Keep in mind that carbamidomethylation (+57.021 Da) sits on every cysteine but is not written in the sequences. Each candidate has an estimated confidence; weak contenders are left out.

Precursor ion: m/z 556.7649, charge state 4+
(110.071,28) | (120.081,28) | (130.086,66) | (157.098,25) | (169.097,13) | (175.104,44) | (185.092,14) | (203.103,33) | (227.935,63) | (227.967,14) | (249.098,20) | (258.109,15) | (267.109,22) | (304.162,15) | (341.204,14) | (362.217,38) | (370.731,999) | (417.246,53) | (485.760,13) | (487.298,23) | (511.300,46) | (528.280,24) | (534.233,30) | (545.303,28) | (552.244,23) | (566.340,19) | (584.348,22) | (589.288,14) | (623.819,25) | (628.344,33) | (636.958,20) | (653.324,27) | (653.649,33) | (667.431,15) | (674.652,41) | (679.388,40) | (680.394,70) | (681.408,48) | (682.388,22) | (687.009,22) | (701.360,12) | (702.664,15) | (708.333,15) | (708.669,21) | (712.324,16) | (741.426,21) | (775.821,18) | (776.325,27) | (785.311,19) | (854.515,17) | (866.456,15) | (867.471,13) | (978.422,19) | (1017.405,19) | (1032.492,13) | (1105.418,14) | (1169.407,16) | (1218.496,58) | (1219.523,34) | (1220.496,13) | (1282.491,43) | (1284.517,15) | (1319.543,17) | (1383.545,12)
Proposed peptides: {"TTLDRM[Oxidation]EDFEDDPRALGAR": 0.90}
Mods: oxidation on M6
Formula: C91H146N28O35S
Error: +3.5 ppm
Matched intensity: 50%
Bonds covered: 7 of 18
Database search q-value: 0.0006
Order not fixed by the main ion series: D4-D8, F9-E10, P13-R14, A15-R19
Identified fragments: y(5) (487.30) | y(7)++ +PR (370.73) | y(9)++ +DD (485.76) | y(11)++ +FE (623.82) | y(16)+++ (636.96) | y(17)+++ +L (674.65) | y(18)+++ +T (708.33) | b(2) +TT (203.10) | b(8) (978.42) | y(7)-NH3++ (362.22) | b(2)-H2O (185.09) | internal PRALGA (566.34) | immonium F (120.08) | y(18)+++ 13C (708.67)

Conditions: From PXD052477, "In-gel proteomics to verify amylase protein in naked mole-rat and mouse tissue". The study's record names Mus musculus and Heterocephalus glaber. Sample details: extract: in-gel tryptic digest. Digest: trypsin. Precursors were fragmented using HCD; instrument: Orbitrap Exploris 480.